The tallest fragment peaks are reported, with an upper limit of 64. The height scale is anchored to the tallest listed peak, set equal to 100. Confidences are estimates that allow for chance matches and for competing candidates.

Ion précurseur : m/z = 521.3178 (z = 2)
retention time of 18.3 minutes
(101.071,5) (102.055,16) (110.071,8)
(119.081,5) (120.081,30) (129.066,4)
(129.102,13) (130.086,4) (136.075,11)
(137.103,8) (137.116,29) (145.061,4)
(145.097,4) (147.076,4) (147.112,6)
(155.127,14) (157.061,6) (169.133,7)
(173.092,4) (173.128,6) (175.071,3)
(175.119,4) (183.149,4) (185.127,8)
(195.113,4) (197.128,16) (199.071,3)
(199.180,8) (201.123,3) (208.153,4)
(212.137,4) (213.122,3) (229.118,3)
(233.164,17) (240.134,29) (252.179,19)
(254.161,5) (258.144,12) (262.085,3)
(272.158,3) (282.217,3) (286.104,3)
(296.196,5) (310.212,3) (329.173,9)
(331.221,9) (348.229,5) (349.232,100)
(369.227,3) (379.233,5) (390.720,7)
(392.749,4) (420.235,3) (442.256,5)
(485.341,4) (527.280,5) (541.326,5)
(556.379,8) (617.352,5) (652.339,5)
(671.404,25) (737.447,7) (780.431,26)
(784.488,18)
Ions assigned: 155.127: y1 +K(+8); 252.179: y2 +P; 349.232: y3 +P; 485.341: y4 +K(+8); 556.379: y5 +A; 671.404: y6 +D; 784.488: y7 +L; 392.749: y7(2+); 145.061: b2 +GS; 258.144: b3 +I; 137.116: y1-18; 331.221: y3-18; 240.134: b3-18; 420.235: DAK(+8)P internal
Best match: GSILDAK(+8)PPK(+8)
Conf.: confident
Modified residues: a heavy SILAC label on K7 and a heavy SILAC label on K10; Elemental formula: C34[13C]12H80N8[15N]4O14; Monoisotopic mass: 1040.6201 Da; Error: +0.9 ppm; Explained intensity: 45%; Backbone bonds with an ion: 8 of 9; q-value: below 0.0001; Organism: Homo sapiens; Neutral mass: 1040.621 Da

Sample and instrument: Source species: Homo sapiens. Recorded for this sample: strain: HEK293T; material: nuclear extract pull-down; extract: mononucleosome pull-down, in-gel digest; bait: H2AK119ub1 mononucleosome and unmodified H2A mononucleosome mixed. Peptides were produced with trypsin as the protease. Spectra were recorded on Q Exactive using HCD fragmentation.